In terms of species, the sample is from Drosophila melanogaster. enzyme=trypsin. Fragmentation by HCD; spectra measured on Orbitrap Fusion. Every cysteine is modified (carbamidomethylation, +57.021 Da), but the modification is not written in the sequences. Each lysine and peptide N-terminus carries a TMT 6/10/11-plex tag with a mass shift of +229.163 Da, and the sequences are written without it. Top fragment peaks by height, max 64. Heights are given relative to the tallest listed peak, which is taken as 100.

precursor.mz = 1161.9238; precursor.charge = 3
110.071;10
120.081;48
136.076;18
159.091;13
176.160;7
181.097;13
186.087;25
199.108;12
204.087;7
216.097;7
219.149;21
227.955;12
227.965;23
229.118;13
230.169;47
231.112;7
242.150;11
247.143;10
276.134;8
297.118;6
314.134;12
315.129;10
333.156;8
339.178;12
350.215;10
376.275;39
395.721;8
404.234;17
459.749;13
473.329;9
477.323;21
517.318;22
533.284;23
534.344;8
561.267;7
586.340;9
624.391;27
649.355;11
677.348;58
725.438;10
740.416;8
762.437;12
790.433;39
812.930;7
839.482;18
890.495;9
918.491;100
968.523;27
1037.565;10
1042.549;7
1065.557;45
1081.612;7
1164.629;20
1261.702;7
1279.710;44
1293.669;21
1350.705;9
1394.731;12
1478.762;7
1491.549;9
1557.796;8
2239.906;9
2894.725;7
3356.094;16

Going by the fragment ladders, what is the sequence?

The precursor at m/z 1161.9238 with charge 3+ has a neutral mass of 3482.750 Da.

y series from the C-terminal end, starting value H2O + H+ (19.018):
y1 376.275: +357.257 = K(+229.16)
y2 477.323: +101.048 = T
y3 624.391: +147.068 = F
y4 725.438: +101.047 = T
y5 839.482: +114.044 = N
y6 968.523: +129.041 = E
y7 1081.612: +113.089 = L/I
y9 1279.710: +198.098 = a gap that may be P + T (this step gives no order)
y10 1394.731: +115.021 = D
y11 1557.796: +163.065 = Y
Gap between the last y ion and the whole peptide (MH+): 1925.96 = a stretch that the mass alone does not identify

b series, read from the N-terminus, starting from a proton (1.007):
b2 404.234: +403.227 = possibly S + S, after taking off the terminal +229.16
b3 517.318: +113.084 = L/I
b4 677.348: +160.030 = C(+57.02)
b5 790.433: +113.085 = L/I
b6 918.491: +128.058 = Q
b7 1065.557: +147.066 = F
b8 1164.629: +99.072 = V
b9 1293.669: +129.040 = E
b11 1478.762: +185.093 = a gap that may be A + N, or G + Q (this step gives no order)

Between the cleavages of b 1478.762 and y 1557.796, by the precursor mass: 448.21 = a stretch that the mass alone does not identify

Together the steps give (403.227 Da)LCLQFVE(185.093 Da)(448.21 Da)YD(198.098 Da)LENTFTK, with each open stretch written as its mass. I and L are not distinguished.

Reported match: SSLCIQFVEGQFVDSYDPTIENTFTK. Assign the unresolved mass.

403.227 = [+229.1629]-SS (calculated 403.227)
185.093 = GQ (calculated 185.080)
448.21 = FVDS (calculated 448.196)
198.098 = PT (calculated 198.100)
Calculated mass 3482.732 Da; observed 3482.750 Da.

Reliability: high
Ion assignments: {"376.275": "y1", "477.323": "y2", "624.391": "y3", "725.438": "y4", "839.482": "y5", "968.523": "y6", "1081.612": "y7", "1279.710": "y9", "1394.731": "y10", "1557.796": "y11", "404.234": "b2", "517.318": "b3", "677.348": "b4", "790.433": "b5", "918.491": "b6", "1065.557": "b7", "1164.629": "b8", "1293.669": "b9", "1478.762": "b11", "1261.702": "y9-18", "649.355": "a4", "762.437": "a5", "890.495": "a6", "1037.565": "a7", "181.097": "internal PT-18", "186.087": "internal GQ", "199.108": "internal PT", "216.097": "internal NT", "219.149": "internal FV-28", "229.118": "internal VE", "242.150": "internal IQ", "247.143": "internal FV", "276.134": "internal QF", "297.118": "internal EGQ-18", "314.134": "internal DPT", "315.129": "internal EGQ", "333.156": "internal GQF", "120.081": "immonium F", "136.076": "immonium Y", "230.169": "cleaved tag"}